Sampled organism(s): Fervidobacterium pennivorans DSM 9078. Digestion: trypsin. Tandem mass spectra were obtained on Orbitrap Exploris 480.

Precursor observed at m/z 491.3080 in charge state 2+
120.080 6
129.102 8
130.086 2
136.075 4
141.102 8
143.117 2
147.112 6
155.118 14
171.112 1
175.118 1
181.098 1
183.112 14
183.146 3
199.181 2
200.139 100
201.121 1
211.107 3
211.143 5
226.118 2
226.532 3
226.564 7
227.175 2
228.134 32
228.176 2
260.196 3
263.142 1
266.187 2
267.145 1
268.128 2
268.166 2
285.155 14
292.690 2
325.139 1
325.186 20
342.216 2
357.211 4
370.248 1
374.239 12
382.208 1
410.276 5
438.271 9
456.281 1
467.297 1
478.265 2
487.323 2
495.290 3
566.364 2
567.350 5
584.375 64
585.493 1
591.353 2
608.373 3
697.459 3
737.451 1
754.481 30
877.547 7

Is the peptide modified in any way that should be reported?
Nope.

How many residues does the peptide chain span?
9 amino acid residues.

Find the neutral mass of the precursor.
980.601 Da, from (m/z − 1.00728) × 2.

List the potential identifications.
NIGIPLNLK, probability 99%

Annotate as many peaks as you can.
147.11 = y1; 260.20 = y2; 374.24 = y3; 487.32 = y4; 584.38 = y5; 292.69 = y5++; 697.46 = y6; 754.48 = y7; 228.13 = b2; 285.16 = b3; 495.29 = b5; 608.37 = b6; 129.10 = y1-H2O; 130.09 = y1-NH3; 357.21 = y3-NH3; 567.35 = y5-NH3; 737.45 = y7-NH3; 211.11 = b2-NH3; 267.15 = b3-H2O; 268.13 = b3-NH3; 478.27 = b5-NH3; 591.35 = b6-NH3; 200.14 = a2; 467.30 = a5; 143.12 = internal-IG-CO; 171.11 = internal-IG; 211.14 = internal-IP; 268.17 = internal-GIP; 325.19 = internal-PLN; 438.27 = internal-IPLN

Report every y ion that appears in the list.
y1, y2, y3, y4, y5, y6 and y7.